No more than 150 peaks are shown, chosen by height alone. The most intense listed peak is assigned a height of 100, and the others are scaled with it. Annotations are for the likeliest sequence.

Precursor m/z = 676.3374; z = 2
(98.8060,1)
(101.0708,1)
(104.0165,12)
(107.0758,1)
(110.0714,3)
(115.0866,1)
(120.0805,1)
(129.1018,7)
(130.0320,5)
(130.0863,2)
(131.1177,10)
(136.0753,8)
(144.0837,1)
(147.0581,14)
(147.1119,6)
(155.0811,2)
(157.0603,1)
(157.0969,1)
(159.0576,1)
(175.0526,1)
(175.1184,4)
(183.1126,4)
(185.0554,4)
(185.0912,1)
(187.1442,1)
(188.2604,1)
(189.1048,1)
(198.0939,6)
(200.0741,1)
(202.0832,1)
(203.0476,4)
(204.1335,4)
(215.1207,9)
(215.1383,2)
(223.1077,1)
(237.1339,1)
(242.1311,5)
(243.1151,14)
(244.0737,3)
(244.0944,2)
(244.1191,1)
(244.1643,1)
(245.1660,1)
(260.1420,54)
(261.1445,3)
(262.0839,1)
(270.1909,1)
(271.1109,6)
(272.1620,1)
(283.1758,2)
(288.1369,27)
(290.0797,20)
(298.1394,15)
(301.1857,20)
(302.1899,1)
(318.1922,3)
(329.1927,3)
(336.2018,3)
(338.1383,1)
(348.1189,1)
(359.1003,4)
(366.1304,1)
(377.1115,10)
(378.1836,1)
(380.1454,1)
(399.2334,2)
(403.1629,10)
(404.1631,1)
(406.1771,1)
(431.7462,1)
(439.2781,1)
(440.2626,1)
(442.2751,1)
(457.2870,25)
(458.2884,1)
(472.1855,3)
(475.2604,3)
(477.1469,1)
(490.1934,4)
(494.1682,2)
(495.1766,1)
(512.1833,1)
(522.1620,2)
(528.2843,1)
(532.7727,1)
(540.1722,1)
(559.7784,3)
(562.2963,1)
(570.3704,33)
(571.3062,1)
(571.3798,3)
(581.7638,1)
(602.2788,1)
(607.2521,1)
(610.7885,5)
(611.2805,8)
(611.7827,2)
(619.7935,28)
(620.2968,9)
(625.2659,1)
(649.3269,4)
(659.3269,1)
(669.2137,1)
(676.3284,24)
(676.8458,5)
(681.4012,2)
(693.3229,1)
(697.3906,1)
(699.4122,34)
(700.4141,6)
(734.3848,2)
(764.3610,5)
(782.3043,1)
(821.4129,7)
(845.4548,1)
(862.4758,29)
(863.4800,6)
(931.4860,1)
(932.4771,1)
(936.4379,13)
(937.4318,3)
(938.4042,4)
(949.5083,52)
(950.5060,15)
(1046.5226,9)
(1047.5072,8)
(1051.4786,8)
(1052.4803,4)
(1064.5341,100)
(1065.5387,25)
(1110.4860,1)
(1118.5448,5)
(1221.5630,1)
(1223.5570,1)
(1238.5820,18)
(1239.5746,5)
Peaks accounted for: 129.1018 y1-H2O; 130.0863 y1-NH3; 136.0753 imm(Y); 147.1119 y1; 155.0811 int(PG); 204.1335 y2; 260.1420 a2; 261.1445 a2 iso1; 262.0839 int(C[Propionamide]D-CO); 270.1909 int(IR); 283.1758 y3-H2O; 288.1369 b2; 290.0797 int(C[Propionamide]D); 301.1857 y3; 302.1899 y3 iso1; 348.1189 int(DSY-H2O); 359.1003 int(C[Propionamide]DS-H2O); 366.1304 int(DSY); 377.1115 int(C[Propionamide]DS); 380.1454 int(SYE); 399.2334 int(EIR); 403.1629 b3; 404.1631 b3 iso1; 431.7462 y7^2; 439.2781 y4-H2O; 440.2626 y4-NH3; 457.2870 y4; 458.2884 y4 iso1; 472.1855 b4-H2O; 475.2604 y8^2; 490.1934 b4; 532.7727 y9^2; 540.1722 int(C[Propionamide]DSY); 562.2963 int(YEIR); 570.3704 y5; 610.7885 y10-H2O^2; 611.2805 y10-NH3^2; 611.7827 y10-NH3^2 iso1; 619.7935 y10^2; 620.2968 y10^2 iso1; 681.4012 y6-H2O; 699.4122 y6; 700.4141 y6 iso1; 782.3043 b6; 845.4548 y7-NH3; 862.4758 y7; 863.4800 y7 iso1; 932.4771 y8-NH3; 949.5083 y8; 950.5060 y8 iso1; 1046.5226 y9-H2O; 1047.5072 y9-NH3; 1051.4786 b8; 1052.4803 b8 iso1; 1064.5341 y9; 1065.5387 y9 iso1; 1221.5630 y10-NH3; 1238.5820 y10; 1239.5746 y10 iso1
Best candidate: LC[Propionamide]DSYEIRPGK (0.90)
Chemical formula: C58H94N16O19S
Error: +0.0 ppm
Cleavages seen: 10 of 10
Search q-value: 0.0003
Protein match: Heterogeneous nuclear ribonucleoprotein Q (Hnrnpr, Q8VHM5)
Location: 225-235
Taxon: Mus musculus

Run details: Source organism: Mus musculus. Conditions of this sample: strain: Pkd1 flox/flox; Pax8rtTA; TetOCre; material: primary kidney cell culture; extract: anti-Anks3 immunoprecipitate, 75 kDa gel band. Enzymatic digestion was performed using trypsin. Spectra were acquired on Q Exactive Plus.